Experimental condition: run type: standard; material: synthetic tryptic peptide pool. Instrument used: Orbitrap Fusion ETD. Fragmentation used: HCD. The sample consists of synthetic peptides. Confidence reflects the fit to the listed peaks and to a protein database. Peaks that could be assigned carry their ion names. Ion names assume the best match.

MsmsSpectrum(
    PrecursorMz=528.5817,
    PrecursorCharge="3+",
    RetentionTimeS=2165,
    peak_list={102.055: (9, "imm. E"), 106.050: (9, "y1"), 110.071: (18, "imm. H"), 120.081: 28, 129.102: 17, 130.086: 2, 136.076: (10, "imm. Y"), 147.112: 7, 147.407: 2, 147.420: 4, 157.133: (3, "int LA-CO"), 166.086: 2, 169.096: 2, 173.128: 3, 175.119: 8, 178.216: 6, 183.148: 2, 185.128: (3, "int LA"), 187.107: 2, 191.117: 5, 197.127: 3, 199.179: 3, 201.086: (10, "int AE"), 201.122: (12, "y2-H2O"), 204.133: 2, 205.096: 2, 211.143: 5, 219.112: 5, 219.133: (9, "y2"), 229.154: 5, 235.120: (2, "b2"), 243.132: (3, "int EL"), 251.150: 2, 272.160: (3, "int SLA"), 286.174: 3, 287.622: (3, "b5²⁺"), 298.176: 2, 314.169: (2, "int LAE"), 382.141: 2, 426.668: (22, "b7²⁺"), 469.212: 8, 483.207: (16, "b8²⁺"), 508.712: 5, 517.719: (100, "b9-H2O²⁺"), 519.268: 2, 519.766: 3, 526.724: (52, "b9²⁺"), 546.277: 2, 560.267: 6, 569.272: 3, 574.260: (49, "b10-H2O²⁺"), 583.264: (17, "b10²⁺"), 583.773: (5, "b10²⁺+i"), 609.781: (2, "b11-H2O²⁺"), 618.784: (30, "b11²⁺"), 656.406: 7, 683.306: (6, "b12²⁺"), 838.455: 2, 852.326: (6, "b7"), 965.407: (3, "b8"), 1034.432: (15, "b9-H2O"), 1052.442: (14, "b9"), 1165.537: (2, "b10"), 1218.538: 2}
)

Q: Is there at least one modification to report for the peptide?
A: No reportable modification.

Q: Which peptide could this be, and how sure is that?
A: HPSHDYDISLAELS [confident]